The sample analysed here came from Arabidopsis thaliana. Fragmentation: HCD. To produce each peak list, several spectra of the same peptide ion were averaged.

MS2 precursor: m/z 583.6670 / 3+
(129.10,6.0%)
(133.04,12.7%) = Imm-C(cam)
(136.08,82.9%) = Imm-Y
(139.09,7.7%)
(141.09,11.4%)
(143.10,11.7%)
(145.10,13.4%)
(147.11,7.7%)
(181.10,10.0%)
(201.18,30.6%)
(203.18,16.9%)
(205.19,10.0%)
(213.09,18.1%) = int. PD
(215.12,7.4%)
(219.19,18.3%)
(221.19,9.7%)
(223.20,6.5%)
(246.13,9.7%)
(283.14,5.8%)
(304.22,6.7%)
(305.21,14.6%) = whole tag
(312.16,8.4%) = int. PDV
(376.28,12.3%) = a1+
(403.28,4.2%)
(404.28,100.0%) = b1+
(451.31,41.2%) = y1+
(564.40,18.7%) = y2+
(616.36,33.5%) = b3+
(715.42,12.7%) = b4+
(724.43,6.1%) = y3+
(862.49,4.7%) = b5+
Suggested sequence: [+304.2054]-VPDVFYC[+57.0215]LK[+304.2054] [0.99]
Modified residues: an iTRAQ 8-plex tag on the N-terminus, carbamidomethylation on C7 and an iTRAQ 8-plex tag on K9; Chemical formula: C68[13C]14H129N17[15N]2O20S; Theoretical neutral mass: 1747.9792 Da